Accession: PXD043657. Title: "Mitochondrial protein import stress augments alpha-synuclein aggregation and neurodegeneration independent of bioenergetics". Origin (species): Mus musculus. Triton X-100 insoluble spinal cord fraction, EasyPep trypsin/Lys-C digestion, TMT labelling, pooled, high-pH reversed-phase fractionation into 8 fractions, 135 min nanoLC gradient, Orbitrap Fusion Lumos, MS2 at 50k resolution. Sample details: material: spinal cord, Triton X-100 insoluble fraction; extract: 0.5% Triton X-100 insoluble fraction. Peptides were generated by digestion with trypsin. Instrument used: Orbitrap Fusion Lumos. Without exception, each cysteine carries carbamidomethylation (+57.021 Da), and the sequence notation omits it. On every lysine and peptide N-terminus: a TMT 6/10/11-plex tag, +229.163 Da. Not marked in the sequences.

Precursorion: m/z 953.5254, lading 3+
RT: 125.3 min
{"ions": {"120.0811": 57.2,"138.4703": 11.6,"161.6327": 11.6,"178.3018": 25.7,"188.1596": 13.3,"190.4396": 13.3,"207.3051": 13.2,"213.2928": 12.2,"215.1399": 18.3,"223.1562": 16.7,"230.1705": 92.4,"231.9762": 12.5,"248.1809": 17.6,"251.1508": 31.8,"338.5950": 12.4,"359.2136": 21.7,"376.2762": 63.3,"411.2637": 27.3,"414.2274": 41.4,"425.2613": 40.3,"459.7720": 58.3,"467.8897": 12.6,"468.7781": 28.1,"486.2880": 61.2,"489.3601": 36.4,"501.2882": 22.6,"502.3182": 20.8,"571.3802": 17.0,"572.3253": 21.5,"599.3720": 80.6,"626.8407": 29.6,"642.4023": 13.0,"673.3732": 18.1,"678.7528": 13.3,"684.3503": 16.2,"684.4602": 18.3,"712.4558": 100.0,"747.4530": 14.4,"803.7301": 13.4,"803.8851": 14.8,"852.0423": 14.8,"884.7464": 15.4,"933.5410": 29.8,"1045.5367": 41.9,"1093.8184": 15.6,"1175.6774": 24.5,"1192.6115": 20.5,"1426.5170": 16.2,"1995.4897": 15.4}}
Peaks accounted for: 230.1705 [tag ion], 376.2762 [y1], 120.0811 [F immonium], 1045.5367 [b9], 489.3601 [y2], 933.5410 [y6], 1175.6774 [y8], 501.2882 [b3], 359.2136 [b1], 572.3253 [b4], 1192.6115 [b10], 673.3732 [b5], 747.4530 [y4]
Best match: EAAATATAEFLQLHLESVEELK (prob. 99%)
Formula: C122[13C]8H210N28[15N]2O41
Theoretical neutral mass: 2857.5479 Da
Precursor mass error: +2.3 ppm
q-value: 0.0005
Protein match: Syntaxin-17 (Stx17, Q9D0I4)
Protein positions: 96-117